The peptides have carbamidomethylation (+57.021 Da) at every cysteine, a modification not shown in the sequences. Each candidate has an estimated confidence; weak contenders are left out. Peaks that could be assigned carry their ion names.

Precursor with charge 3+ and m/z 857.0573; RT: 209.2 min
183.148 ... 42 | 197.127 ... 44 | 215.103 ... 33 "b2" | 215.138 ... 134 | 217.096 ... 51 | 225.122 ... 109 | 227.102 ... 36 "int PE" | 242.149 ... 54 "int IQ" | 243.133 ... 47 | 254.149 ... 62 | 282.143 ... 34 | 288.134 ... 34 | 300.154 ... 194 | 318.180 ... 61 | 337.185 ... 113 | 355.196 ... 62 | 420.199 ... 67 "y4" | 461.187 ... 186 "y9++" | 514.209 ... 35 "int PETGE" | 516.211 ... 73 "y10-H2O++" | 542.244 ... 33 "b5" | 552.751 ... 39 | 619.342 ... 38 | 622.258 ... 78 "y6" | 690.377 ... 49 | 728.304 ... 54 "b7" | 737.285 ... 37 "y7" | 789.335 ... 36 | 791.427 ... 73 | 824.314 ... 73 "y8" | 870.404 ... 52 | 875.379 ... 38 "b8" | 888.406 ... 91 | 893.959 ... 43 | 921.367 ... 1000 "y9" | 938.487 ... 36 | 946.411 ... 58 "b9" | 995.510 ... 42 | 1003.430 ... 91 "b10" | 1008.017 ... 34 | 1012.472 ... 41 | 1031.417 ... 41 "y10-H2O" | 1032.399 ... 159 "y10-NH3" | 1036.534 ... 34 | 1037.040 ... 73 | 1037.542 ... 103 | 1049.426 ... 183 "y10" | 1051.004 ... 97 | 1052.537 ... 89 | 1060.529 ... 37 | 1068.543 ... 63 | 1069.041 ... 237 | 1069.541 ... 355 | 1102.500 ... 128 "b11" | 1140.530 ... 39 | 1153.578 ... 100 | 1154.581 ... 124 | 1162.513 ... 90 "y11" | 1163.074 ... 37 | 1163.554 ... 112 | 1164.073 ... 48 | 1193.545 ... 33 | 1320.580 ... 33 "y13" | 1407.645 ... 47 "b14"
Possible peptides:
#1 VDPETGEFAGVFSAIQPSDSDMGGR, probability 0.99
Modified residues: none; Molecular formula: C109H165N29O41S; Calculated mass: 2568.1438 Da; Error: +2.4 ppm; Backbone bonds with an ion: 15 of 24; Order not fixed by the main ion series: V1-D2, P3-T5, G6-E7, S13-A14, S20-D21, M22-R25
Likely interfering peptide: ELGMPIIM(+15.99)HDFITGGFTANTGLSK/3 at m/z 856.10, with b2 (243.133); b3 (300.154); y6 (619.342); y7 (690.377); y8 (791.427); y9 (938.487); y10 (995.510); y11 (1052.537); y12 (1153.578)

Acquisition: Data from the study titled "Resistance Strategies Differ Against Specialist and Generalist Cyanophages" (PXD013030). Digestion of the proteins employed trypsin. The peptide ions were fragmented by HCD; the mass spectrometer was Q Exactive.